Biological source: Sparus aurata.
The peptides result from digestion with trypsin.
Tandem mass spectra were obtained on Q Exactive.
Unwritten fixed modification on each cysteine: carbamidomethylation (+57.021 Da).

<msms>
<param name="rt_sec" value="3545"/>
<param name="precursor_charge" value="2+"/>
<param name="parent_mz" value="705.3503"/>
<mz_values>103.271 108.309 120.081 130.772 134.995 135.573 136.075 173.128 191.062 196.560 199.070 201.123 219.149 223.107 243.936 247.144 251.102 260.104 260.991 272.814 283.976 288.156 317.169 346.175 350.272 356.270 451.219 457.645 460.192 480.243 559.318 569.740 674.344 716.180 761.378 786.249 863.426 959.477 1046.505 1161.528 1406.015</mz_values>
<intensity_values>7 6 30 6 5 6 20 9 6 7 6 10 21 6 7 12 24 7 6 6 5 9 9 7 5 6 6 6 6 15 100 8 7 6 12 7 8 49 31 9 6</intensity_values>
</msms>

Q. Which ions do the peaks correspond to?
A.
mz,ion
559.318,y5+
674.344,y6+
761.378,y7+
959.477,y9+
480.243,y9++
1046.505,y10+
251.102,b2+
451.219,b4+
346.175,b3-H2O+
223.107,a2+
173.128,int. SI-CO
201.123,int. SI
288.156,int. SIS
136.075,imm(Y)

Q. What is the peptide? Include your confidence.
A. YSISPTSDPSSLR
Confidence: 99%

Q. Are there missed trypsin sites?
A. No site was missed.

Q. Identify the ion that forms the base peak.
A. m/z 559.318 is assigned as y5+, that is, the last 5 residues (PSSLR), charge 1+.

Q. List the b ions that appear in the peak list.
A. b2 and b4.